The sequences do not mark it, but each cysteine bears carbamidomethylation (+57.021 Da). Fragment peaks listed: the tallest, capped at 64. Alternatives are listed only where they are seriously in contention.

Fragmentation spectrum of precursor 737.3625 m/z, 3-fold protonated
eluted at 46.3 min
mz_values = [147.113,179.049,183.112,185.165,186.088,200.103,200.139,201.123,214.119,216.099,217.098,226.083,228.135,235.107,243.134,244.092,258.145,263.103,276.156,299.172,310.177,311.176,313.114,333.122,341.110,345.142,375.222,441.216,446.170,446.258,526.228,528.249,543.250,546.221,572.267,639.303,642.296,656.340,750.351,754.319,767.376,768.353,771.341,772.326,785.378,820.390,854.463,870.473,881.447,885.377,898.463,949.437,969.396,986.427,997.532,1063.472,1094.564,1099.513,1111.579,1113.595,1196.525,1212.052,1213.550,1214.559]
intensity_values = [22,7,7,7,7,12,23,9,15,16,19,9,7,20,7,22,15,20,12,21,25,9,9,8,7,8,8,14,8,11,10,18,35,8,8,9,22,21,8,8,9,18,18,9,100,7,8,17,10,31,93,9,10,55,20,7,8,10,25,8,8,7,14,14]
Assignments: 147.11 -> y1+ +K | 310.18 -> y2+ +Y | 441.22 -> y3+ +M | 528.25 -> y4+ +S | 642.30 -> y5+ +N | 771.34 -> y6+ +E | 885.38 -> y7+ +N | 986.43 -> y8+ +T | 1099.51 -> y9+ +I | 1213.55 -> y10+ +N | 543.25 -> b5+ | 656.34 -> b6+ +L | 785.38 -> b7+ +E | 898.46 -> b8+ +L | 997.53 -> b9+ +V | 1111.58 -> b10+ +N | 969.40 -> y8-NH3+ | 1196.53 -> y10-NH3+ | 526.23 -> b5-NH3+ | 639.30 -> b6-NH3+ | 767.38 -> b7-H2O+ | 768.35 -> b7-NH3+ | 881.45 -> b8-NH3+ | 870.47 -> a8+ | 186.09 -> int(GQ) | 200.14 -> int(NI-CO) | 214.12 -> int(VN) | 216.10 -> int(TN) | 226.08 -> int(NE-H2O) | 228.14 -> int(NI) | 243.13 -> int(LE) | 244.09 -> int(NE) | 333.12 -> int(NSM) | 345.14 -> int(TNE) | 1214.56 -> y10+ isotope
Assignment: KGQNDLELVNITNENSMYK (very high, 99%)
Mods: none
Molecular formula: C93H152N26O34S
Error: -1.3 ppm
Explained intensity: 72%
Cleavages seen: 14 of 18
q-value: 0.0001
Species: Madurella mycetomatis
Order not fixed by the main ion series: K1-D5
Looks chimeric with: FDFNEDQMAVEK [z=2] - 263.10 -> b2+ | 276.16 -> y2+ | 375.22 -> y3+ | 446.26 -> y4+ | 820.39 -> y7+ | 1063.47 -> y9+

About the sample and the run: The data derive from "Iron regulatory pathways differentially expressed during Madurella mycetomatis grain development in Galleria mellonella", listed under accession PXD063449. The biological source of the sample is Madurella mycetomatis. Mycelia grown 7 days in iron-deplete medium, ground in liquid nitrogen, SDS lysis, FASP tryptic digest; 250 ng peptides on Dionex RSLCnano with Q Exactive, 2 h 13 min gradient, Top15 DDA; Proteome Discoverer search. Sample conditions: strain: MM55; material: mycelia; treatment: iron limitation; time: 7 days; medium: iron-deplete yeast nitrogen base with glucose and glutamine, pH 6.5; extract: SDS lysate, FASP tryptic digest. Cleavage enzyme: trypsin. Instrument and fragmentation method: Q Exactive, HCD.